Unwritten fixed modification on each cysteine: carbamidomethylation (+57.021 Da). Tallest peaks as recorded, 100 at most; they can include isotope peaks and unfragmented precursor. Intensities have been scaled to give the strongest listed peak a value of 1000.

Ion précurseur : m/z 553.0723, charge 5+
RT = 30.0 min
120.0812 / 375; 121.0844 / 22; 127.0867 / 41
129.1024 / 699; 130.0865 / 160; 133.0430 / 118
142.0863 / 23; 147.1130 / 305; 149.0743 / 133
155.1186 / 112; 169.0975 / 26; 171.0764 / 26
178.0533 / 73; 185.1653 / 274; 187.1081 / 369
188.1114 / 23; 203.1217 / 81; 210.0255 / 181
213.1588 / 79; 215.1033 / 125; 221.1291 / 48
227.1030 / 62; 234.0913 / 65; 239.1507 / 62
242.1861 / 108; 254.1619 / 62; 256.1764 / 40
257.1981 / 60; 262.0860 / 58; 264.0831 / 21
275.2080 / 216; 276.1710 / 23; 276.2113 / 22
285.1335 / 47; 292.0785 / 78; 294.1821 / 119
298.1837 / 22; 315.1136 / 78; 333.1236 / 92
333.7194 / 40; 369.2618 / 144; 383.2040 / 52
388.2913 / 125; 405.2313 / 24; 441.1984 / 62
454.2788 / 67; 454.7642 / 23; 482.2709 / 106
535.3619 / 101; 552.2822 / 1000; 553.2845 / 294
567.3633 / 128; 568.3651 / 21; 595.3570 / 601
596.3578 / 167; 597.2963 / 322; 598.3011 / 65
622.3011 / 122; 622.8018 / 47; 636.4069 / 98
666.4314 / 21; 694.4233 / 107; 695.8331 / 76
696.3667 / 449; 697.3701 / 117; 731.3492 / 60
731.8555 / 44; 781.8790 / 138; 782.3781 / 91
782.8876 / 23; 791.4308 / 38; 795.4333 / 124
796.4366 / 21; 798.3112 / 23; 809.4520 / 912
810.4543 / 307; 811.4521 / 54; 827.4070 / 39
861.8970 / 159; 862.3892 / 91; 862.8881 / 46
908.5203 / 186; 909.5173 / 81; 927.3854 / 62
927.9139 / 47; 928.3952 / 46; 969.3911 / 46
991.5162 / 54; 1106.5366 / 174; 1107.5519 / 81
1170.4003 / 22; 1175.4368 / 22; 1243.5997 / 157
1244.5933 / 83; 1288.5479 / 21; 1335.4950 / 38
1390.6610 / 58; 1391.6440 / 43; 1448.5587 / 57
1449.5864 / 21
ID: LVRPEVDVMCTAFHDN[Ammonia-loss]EETFLKK, medium, 70%; or other, very low, 30%
What each peak is:
120.0812 → imm F
121.0844 → imm F isotope
129.1024 → y1-18
130.0865 → y1-17
133.0430 → imm C(cam)
147.1130 → y1
185.1653 → a2
187.1081 → int(VD-28)
188.1114 → int(VD-28) isotope
213.1588 → b2
215.1033 → int(VD)
227.1030 → int(PE)
234.0913 → int(CT-28)
242.1861 → int(LK)
254.1619 → int(RP)
256.1764 → int(VR)
257.1981 → y2-18
262.0860 → int(CT)
264.0831 → int(MC-28)
275.2080 → y2
276.2113 → y2 isotope
285.1335 → int(FH)
292.0785 → int(MC)
298.1837 → b5^2
315.1136 → int(CTA-18)
333.1236 → int(CTA)
369.2618 → b3
383.2040 → int(RPE)
388.2913 → y3
405.2313 → b7^2
441.1984 → int(PEVD)
454.7642 → b8^2
482.2709 → int(VRPE)
535.3619 → y4
567.3633 → a5
568.3651 → a5 isotope
595.3570 → b5
596.3578 → b5 isotope
622.3011 → y10^2
622.8018 → y10^2 isotope
636.4069 → y5
666.4314 → a6
694.4233 → b6
695.8331 → y11^2
731.3492 → y12^2
731.8555 → y12^2 isotope
781.8790 → y13^2
782.3781 → y13^2 isotope
791.4308 → b7-18
809.4520 → b7
810.4543 → b7 isotope
811.4521 → b7 2nd isotope
861.8970 → y14^2
908.5203 → b8
909.5173 → b8 isotope
991.5162 → y8
1106.5366 → y9
1243.5997 → y10
1244.5933 → y10 isotope
1390.6610 → y11

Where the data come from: Source organism: Homo sapiens. Sample conditions: material: serum; clinical group: HLA-conferred type 1 diabetes risk. The digesting enzyme was trypsin. The fragmentation method was HCD, and the measurements were made on Q Exactive HF.